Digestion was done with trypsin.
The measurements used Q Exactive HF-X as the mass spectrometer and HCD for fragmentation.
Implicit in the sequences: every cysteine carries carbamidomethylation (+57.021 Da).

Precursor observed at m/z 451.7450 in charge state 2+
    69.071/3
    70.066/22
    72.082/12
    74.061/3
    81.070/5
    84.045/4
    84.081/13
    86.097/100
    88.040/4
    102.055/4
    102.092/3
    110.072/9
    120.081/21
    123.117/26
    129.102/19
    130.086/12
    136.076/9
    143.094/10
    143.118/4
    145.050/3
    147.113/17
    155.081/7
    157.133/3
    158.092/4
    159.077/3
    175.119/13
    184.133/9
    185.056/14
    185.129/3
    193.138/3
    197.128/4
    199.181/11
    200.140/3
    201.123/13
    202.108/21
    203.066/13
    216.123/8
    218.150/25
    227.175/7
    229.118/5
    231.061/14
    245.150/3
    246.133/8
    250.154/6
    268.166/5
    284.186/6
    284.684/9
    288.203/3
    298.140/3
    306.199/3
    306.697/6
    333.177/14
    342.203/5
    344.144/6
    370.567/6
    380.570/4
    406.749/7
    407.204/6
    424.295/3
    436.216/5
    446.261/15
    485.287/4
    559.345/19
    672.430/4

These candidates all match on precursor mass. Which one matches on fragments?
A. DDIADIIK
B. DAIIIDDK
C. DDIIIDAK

It's C: DDIIIDAK. Matched b and y ions stand at 5 for A, 1 for B and 8 for C.

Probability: 0.99
Assigned peaks: 86.097 imm(L/I), 218.150 y2, 129.102 y1-H2O, 559.345 y5, 147.113 y1, 446.261 y4, 231.061 b2, 333.177 y3, 203.066 a2, 84.081 imm(K-NH3), 201.123 y2-NH3, 130.086 y1-NH3, 199.181 internal-II-CO, 227.175 internal-II, 344.144 b3, 342.203 internal-DII, 229.118 internal-DI, 88.040 a1, 672.430 y6, 200.140 y2-H2O